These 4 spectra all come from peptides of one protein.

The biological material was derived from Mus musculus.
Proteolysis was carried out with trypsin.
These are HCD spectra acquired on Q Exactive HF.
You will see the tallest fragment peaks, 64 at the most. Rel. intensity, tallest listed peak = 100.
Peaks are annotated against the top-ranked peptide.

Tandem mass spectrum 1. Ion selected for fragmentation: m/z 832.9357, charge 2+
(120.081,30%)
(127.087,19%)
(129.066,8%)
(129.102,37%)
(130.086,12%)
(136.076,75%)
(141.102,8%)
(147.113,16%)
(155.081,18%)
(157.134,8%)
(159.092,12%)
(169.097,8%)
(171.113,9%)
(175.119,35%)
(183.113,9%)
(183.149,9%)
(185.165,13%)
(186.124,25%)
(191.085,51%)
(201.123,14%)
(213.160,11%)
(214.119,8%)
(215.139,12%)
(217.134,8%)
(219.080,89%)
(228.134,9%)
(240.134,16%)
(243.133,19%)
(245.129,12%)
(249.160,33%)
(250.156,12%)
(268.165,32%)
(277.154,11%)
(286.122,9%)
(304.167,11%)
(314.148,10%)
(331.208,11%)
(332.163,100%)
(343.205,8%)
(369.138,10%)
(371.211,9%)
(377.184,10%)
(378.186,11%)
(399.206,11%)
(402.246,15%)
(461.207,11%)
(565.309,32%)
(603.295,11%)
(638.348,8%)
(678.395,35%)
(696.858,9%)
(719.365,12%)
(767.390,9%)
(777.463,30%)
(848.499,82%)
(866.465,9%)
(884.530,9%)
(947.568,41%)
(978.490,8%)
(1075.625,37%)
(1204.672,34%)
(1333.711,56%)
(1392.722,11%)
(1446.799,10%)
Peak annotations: 129.066: internal AG | 136.076: imm. Y | 155.081: b2-CH4SO | 171.113: internal VA | 175.119: y1 | 185.165: internal VI-CO | 191.085: a2 | 213.160: internal VI | 215.139: internal IE-CO | 219.080: b2 | 228.134: internal QV | 243.133: internal IE | 249.160: internal IY-CO | 268.165: b3-CH4SO | 277.154: internal IY | 304.167: a3 | 331.208: y3 | 332.163: b3 | 402.246: y4 | 461.207: b4 | 565.309: y5 | 678.395: y6 | 777.463: y7 | 848.499: y8 | 947.568: y9 | 1075.625: y10 | 1204.672: y11 | 1333.711: y12 | 1446.799: y13
Plausible peptides:
* M(ox)AIEEQVAVIYAGVR - 99%

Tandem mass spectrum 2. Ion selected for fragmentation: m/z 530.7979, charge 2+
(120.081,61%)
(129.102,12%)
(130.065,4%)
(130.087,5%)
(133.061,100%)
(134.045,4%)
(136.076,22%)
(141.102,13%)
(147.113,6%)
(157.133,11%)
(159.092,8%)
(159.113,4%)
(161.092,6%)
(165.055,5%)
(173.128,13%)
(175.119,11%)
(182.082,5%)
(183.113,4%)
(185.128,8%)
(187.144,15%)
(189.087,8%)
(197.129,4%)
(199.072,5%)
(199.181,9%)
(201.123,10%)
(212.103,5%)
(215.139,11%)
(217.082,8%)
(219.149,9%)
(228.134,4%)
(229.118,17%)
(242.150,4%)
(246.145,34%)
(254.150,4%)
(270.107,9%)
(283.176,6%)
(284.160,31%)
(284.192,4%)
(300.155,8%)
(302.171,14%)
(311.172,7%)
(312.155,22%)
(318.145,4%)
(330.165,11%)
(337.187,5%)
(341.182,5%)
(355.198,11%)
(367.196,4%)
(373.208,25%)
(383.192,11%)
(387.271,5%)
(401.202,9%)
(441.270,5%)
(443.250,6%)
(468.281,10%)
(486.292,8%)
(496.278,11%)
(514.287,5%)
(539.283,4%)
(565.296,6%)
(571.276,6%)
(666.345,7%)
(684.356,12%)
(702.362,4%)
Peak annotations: 133.061: y1 | 161.092: a2 | 189.087: b2 | 228.134: y2-H2O | 229.118: y2-NH3 | 246.145: y2 | 284.160: b3-H2O | 300.155: internal AID | 302.171: b3 | 312.155: internal IDT-H2O | 330.165: internal IDT | 355.198: b4-H2O | 373.208: b4 | 401.202: internal AIDT | 443.250: y4-NH3 | 468.281: b5-H2O | 486.292: b5 | 684.356: b7-H2O | 702.362: b7
Plausible peptides:
* TSIAIDTIIN - 99%

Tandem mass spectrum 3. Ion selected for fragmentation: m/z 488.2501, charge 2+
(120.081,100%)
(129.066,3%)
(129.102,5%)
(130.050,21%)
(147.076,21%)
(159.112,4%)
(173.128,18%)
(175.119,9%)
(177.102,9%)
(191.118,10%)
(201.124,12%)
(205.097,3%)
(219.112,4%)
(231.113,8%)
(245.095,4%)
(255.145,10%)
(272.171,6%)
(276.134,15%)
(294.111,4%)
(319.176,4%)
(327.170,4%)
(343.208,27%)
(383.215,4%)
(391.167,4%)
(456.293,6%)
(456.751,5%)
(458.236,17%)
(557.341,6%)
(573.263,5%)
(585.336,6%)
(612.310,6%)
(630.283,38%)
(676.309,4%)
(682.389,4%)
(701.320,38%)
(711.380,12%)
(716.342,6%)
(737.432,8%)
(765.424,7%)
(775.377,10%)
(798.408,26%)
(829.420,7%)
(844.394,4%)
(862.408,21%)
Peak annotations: 129.066: y1-H2O | 130.050: y1-NH3 | 147.076: y1 | 173.128: a2 | 201.124: b2 | 294.111: y2 | 343.208: internal SVR | 391.167: y3 | 456.293: b4 | 557.341: a5 | 585.336: b5 | 612.310: y5-CH4SO | 676.309: y5 | 682.389: b6 | 711.380: y6-CH4SO | 765.424: b7-CH4SO | 775.377: y6 | 798.408: y7-CH4SO | 829.420: b7 | 844.394: y7-H2O | 862.408: y7
Plausible peptides:
* ISVREPM(ox)Q - 99%

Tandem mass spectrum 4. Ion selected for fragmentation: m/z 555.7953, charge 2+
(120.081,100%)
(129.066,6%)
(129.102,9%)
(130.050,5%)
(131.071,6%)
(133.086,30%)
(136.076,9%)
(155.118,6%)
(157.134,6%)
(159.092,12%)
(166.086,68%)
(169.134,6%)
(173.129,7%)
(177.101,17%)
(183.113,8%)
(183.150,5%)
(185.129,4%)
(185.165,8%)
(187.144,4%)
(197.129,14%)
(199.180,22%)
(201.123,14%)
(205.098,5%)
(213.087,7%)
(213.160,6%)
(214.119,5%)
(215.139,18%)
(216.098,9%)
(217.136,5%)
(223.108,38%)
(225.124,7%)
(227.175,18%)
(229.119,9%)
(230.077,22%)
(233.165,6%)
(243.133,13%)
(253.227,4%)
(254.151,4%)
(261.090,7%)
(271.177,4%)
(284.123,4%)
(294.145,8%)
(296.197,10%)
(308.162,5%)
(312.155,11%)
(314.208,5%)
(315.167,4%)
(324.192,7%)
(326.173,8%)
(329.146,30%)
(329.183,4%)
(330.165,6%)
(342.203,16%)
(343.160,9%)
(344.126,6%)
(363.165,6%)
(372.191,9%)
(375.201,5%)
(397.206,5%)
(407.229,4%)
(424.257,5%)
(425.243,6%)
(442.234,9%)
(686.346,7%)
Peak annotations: 120.081: imm. F | 166.086: y1 | 205.098: y2-H2O | 215.139: a2 | 223.108: y2 | 225.124: b2-H2O | 243.133: b2 | 294.145: y3 | 314.208: a3 | 315.167: internal VTN | 324.192: b3-H2O | 342.203: b3 | 363.165: internal TNF | 375.201: internal NFL | 407.229: y4 | 425.243: b4-H2O | 686.346: b6-H2O
Plausible peptides:
* EIVTNFLAGF - 99%

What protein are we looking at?
ATP synthase F(1) complex subunit alpha, mitochondrial (Atp5f1a, Q03265).

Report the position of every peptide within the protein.
ISVREPMQ (183-190), TSIAIDTIIN (219-228), MAIEEQVAVIYAGVR (479-493), EIVTNFLAGF (542-551).

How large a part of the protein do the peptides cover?
The coverage comes to 43 of 553 residues, or 8%.